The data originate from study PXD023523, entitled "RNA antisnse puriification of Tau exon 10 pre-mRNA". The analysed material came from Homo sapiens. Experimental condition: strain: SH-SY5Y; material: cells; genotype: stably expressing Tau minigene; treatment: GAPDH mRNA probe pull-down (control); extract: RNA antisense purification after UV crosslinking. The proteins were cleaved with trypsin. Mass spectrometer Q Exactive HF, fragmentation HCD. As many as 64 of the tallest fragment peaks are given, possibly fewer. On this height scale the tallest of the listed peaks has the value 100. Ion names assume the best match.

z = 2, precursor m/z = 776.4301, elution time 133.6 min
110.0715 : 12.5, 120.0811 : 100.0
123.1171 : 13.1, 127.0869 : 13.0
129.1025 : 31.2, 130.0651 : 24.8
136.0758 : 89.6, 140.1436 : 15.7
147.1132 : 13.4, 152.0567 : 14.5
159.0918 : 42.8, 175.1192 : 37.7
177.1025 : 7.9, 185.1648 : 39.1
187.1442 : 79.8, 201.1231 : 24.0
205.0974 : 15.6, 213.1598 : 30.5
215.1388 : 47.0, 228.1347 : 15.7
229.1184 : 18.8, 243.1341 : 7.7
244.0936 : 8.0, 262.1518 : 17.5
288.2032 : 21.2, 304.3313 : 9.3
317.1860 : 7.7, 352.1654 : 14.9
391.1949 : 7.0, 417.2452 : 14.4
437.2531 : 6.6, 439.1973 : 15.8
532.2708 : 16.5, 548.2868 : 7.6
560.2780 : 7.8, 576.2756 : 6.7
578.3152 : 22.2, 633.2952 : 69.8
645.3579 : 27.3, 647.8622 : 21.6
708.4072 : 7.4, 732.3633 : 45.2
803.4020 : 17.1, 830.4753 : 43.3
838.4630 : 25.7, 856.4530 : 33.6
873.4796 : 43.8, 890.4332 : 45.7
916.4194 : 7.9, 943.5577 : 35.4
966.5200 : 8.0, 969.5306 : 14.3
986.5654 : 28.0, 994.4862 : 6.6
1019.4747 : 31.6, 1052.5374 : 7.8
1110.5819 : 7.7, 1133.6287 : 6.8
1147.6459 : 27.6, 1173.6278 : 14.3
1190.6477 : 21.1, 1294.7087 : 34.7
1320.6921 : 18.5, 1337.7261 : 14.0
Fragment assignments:
175.1192,y1
288.2032,y2
417.2452,y3
532.2708,y4
645.3579,y5
873.4796,y7
986.5654,y8
1133.6287,y9
1190.6477,y10
1337.7261,y11
215.1388,b2
856.4530,y7-NH3
969.5306,y8-NH3
1173.6278,y10-NH3
1320.6921,y11-NH3
548.2868,b5-H2O
187.1442,a2
352.1654,int(FGF)
120.0811,imm F
Proposed peptide: TLFGFLGK[Carbamyl]IDELR
Probability correct: 90%
Chemical formula: C72H114N18O20
Calculated monoisotopic mass: 1550.8457 Da
Intensity explained: 36%
Backbone bonds with an ion: 10 of 12
Source protein: Serine/arginine-rich splicing factor 11 (SRSF11, Q05519)
Organism: Homo sapiens
Measured neutral mass: 1550.846 Da